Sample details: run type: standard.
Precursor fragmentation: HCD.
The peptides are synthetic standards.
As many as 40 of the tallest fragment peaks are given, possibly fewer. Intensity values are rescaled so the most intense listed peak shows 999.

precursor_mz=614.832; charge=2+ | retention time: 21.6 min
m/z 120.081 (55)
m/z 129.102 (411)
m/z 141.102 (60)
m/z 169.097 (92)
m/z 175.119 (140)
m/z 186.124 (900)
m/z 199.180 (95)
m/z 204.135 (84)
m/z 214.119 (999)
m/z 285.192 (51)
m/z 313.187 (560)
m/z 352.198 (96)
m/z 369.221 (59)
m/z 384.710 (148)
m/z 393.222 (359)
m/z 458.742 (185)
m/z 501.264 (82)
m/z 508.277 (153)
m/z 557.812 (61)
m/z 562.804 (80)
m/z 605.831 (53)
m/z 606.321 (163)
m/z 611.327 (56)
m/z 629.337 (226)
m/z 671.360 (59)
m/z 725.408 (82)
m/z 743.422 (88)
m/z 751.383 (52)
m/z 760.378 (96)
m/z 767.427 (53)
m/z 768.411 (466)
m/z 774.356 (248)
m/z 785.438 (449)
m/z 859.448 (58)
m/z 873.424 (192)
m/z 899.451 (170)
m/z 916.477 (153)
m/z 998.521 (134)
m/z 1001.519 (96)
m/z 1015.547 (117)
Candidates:
#1 NVVMPGSVRNR (confident, 99%)
PTMs: none | Chemical formula: C50H89N19O15S | Precursor neutral mass: 1227.649 Da
Peaks accounted for:
y1 175.119
a2 186.124
b2 214.119
a3 285.192
b3 313.187
y7-17^2+ 384.710
y7^2+ 393.222
y8^2+ 458.742
y9^2+ 508.277
y10^2+ 557.812
p-18^2+ 605.831
p-17^2+ 606.321
int. PGSVRN 611.327
y6-17 671.360
y7-18 767.427
y7-17 768.411
y7 785.438
y8-17 899.451
y8 916.477
y9-17 998.521
y9 1015.547
Likely also present: LIKVC(cam)SSAPPR (2+), giving y3 369.221, y7 774.356, y8 873.424, y9 1001.519